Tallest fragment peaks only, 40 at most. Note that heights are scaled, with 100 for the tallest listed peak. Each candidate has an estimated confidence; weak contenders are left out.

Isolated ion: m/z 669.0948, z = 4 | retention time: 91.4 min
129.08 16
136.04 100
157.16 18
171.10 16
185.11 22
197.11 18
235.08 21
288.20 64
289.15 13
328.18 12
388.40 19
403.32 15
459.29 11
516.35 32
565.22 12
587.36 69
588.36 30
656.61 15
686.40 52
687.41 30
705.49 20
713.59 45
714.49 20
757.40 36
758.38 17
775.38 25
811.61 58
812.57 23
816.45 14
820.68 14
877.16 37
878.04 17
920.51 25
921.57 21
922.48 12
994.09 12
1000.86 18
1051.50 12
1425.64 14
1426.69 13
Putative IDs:
#1 AFQAHKEENWALPVMYAVALDLR at M+1	leaning
#2 AFQAHKEEN(deam)WALPVMYAVALDLR	doubtful
Precursor neutral mass: 2672.350 Da (M+1 peak)
Peak annotations under the best match: 136.04 immonium Y; 157.16 y(1)-H2O+; 288.20 y(2)+; 403.32 y(3)+; 516.35 y(4)+; 587.36 y(5)+; 588.36 y(5)+ iso1; 686.40 y(6)+; 687.41 y(6)+ iso1; 713.59 b(12)++; 757.40 y(7)+; 758.38 y(7)+ iso1; 811.61 b(14)++; 877.16 b(15)++; 920.51 y(8)+; 994.09 b(17)++; 1051.50 y(9)+; 1425.64 b(12)+; 1426.69 b(12)+ iso1

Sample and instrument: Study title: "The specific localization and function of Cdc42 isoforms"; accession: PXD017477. In terms of species, the sample is from Homo sapiens. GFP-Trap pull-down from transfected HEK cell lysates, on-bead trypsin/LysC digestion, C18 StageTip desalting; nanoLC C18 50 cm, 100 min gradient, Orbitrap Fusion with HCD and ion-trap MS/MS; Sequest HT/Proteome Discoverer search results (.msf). The sample: strain: HEK; material: cell lysate; extract: GFP-Trap immunoprecipitation, on-bead trypsin/LysC digest; time: 2 days after transfection. The digesting enzyme was trypsin. Peptides were fragmented with HCD and the spectra were recorded on Orbitrap Fusion. Expect fragment mass errors of up to 0.5 m/z.